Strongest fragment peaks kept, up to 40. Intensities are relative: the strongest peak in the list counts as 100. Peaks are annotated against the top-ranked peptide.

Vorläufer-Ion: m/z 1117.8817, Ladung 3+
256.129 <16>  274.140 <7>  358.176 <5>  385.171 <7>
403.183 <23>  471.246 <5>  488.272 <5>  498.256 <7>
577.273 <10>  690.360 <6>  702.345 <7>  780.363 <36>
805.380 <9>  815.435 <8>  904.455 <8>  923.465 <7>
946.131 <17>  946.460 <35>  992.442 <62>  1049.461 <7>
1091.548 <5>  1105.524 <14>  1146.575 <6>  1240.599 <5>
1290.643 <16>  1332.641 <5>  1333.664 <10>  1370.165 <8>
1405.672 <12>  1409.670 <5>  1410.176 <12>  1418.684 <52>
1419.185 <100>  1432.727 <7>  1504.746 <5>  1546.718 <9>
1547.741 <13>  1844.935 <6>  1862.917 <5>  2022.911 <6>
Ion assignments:
ion	m/z
y25 2+ isotope	1419.185
y8	992.442
y25 2+	1418.684
y6	780.363
b4	403.183
b3-H2O	256.129
y10	1290.643
y9	1105.524
b15	1547.741
y25-NH3 2+	1410.176
y11	1405.672
y4-H2O	577.273
y24 2+	1370.165
b4-H2O	385.171
b5-H2O	498.256
b3	274.140
y12	1504.746
y25-H2O 2+	1409.670
int(PPY)	358.176
Top candidate: SSVELPPYSGTVLC(+57.02)GTQAVDK(+57.02)LPDGQEYQR 0.40; other 0.60
Observed mass: 3350.623 Da

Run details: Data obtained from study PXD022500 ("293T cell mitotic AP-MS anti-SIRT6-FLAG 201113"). Sample from Homo sapiens. Sample details: strain: HEK293T; material: cells; treatment: paclitaxel (mitotic arrest); time: mitosis; medium: DMEM with 10% fetal bovine serum; extract: anti-FLAG immunoprecipitation, in-gel digest. Digestion enzyme: trypsin. Fragmentation was carried out by HCD, with Q Exactive HF as the instrument.